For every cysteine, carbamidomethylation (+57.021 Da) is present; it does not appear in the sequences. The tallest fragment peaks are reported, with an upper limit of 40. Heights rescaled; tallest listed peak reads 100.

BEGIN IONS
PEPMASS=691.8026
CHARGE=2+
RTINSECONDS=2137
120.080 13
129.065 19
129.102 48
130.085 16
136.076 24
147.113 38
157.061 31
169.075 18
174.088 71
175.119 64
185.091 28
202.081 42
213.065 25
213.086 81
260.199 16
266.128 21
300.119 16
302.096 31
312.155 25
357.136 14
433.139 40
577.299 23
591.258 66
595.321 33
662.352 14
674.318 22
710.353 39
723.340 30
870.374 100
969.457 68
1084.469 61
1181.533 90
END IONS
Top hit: NSPDVCDEYKR
Certainty: 0.99
Modifications: only the fixed ones; Calculated monoisotopic mass: 1381.5932 Da; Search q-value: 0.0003; Protein match: Ankyrin repeat domain-containing protein 1 (Ankrd1, Q8R560); Taxon: Rattus norvegicus; Measured neutral mass: 1381.591 Da; Residues whose order the peaks leave open: N1-S2, E8-K10
Assigned peaks:
imm Y 136.076
a2 174.088
y1 175.119
int. SP 185.091
b2 202.081
int. PD 213.086
int. SPD 300.119
int. PDV 312.155
y4-H2O 577.299
y9²⁺ 591.258
y4 595.321
y5 710.353
y6 870.374
y7 969.457
y8 1084.469
y9 1181.533

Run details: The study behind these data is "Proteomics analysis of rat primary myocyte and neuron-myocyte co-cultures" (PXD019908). organism=Rattus norvegicus. The study asks how sympathetic neurons affect cardiomyocyte network dynamics and conduction, using neonatal rat cardiomyocyte monocultures and sympathetic stellate neuron–cardiomyocyte co-cultures. Label-free proteomics compared co-cultures with myocyte monocultures. Only the co-culture runs are in this set. Sample conditions: material: neonatal cardiomyocyte and sympathetic neuron co-culture cells; treatment: co-culture with sympathetic stellate neurons. Digest: trypsin. MS/MS acquired on Q Exactive.